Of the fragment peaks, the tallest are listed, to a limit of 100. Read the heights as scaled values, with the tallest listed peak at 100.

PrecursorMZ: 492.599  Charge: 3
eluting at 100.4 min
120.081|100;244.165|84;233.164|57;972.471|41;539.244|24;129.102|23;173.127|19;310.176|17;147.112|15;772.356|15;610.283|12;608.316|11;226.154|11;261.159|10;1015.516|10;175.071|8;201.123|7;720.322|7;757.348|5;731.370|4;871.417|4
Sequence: FITVANVESRDPK
Confidence in the match: 90%
Formula: C65H106N18O21
Intensity explained: 73%
Cleavages seen: 5 of 12
Observed mass: 1474.775 Da
Annotation: 120.081 F immonium; 244.165 y2; 233.164 a2; 129.102 y1-H2O; 173.127 int. TV-CO; 147.112 y1; 608.316 y11 2+; 226.154 y2-H2O; 261.159 b2; 1015.516 y9; 201.123 int. TV; 731.370 y6

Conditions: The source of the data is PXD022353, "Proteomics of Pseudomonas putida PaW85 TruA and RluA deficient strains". organism=Pseudomonas putida KT2440. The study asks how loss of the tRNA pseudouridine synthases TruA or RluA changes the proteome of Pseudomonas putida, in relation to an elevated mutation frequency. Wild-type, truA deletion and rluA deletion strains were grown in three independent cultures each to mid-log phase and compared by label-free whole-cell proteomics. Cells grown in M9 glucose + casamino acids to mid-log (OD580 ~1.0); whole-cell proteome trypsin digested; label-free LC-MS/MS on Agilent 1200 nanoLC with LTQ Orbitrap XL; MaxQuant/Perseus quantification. Sample conditions: strain: PaW85 (KT2440 isogenic); material: whole cells; genotype: wild type; medium: M9 glucose + casamino acids; time: mid-log phase. The peptides result from digestion with trypsin. These spectra were measured on LTQ Orbitrap XL.